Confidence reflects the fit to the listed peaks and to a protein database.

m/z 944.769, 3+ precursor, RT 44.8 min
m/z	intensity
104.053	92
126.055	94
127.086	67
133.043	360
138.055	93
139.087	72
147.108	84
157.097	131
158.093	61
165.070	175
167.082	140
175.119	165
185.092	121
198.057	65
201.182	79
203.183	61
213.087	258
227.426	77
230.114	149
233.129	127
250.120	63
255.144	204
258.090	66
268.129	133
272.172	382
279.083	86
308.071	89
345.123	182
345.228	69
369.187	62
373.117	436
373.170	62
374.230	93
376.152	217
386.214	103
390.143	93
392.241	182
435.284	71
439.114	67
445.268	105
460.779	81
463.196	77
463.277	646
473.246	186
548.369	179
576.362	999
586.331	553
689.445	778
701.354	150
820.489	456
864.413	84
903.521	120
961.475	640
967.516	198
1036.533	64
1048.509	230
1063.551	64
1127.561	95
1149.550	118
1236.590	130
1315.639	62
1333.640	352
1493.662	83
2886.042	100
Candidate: (itraq8)-SAIIMM(ox)C(cam)PDC(cam)PSTSPYDLSNPR
How sure: 99%
PTMs: an iTRAQ 8-plex tag on the N-terminus, oxidation on M6, carbamidomethylation on C7 and carbamidomethylation on C10
Neutral mass: 2831.285 Da
Order not fixed by the main ion series: P8-D9
What each peak is: 576.362 b3, 689.445 b4, 463.277 b2, 961.475 y8, 586.331 y5, 820.489 b5, 373.117 internal C(cam)PD, 272.172 y2, 133.043 imm C(cam), 1333.640 y12, 213.087 internal PD, 1048.509 y9, 376.152 internal PYD, 255.144 y2-17, 967.516 b6, 473.246 y4, 345.123 internal C(cam)PS, 392.241 b1, 548.369 a3, 175.119 y1, 701.354 y6, 167.082 internal PS-18, 157.097 internal PS-28, 1236.590 y11, 185.092 internal PS, 903.521 b6-64, 1149.550 y10, 445.268 b2-18, 386.214 y3, 1127.561 b7, 104.053 imm M, 308.071 internal M(ox)C(cam), 279.083 internal MM(ox), 864.413 y7, 1493.662 y13, 435.284 a2, 439.114 internal MM(ox)C(cam), 258.090 internal C(cam)P, 1063.551 b7-64, 369.187 y3-17, 373.170 internal PSTS, 1315.639 y12-18, 158.093 y1-17

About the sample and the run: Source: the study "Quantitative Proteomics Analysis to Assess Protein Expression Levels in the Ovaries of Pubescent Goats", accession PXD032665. In terms of species, the sample is from Capra hircus. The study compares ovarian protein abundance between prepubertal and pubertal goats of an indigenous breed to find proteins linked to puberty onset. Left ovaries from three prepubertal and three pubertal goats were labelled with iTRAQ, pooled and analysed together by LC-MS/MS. The sample: strain: Anhui white goat; material: ovary; itraq mix: prepubertal and pubertal ovaries. The enzyme used for digestion was trypsin. Instrument | Q Exactive HF.